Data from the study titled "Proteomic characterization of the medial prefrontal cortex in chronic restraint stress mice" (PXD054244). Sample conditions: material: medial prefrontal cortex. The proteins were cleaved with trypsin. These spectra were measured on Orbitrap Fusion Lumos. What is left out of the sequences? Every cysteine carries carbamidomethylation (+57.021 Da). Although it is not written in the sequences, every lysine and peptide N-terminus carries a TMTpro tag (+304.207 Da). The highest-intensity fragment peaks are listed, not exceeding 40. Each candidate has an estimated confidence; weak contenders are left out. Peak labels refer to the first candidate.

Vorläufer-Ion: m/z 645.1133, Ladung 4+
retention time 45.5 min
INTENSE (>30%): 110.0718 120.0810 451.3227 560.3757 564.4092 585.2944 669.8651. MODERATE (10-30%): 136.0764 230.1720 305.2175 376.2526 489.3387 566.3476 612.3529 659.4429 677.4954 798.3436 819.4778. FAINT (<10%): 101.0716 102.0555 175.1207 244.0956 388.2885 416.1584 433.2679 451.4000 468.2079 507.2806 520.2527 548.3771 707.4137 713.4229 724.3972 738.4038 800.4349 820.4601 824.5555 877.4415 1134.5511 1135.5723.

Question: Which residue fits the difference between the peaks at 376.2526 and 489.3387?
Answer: Gap of 113.0861 observed, consistent with residue mass 113.0841 for leucine or isoleucine (L/I).

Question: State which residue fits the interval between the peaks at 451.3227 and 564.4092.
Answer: With a residue mass of 113.0841, leucine or isoleucine (L/I) matches the gap of 113.0865.

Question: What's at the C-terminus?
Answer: Lysine (K).

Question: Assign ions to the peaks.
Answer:
451.3227 → y1
564.4092 → y2
677.4954 → y3
824.5555 → y4
376.2526 → b1
489.3387 → b2
560.3757 → b3
659.4429 → b4
819.4778 → b5
507.2806 → b7++
612.3529 → b9++
669.8651 → b10++
738.4038 → b11++
877.4415 → b13++
585.2944 → b13+++
416.1584 → int. DHY
468.2079 → int. AVCH
110.0718 → immonium H
120.0810 → immonium F
136.0764 → immonium Y
305.2175 → intact tag

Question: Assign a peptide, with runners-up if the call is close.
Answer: {"ALAVCHGPLDHYDFLIK": "99%"}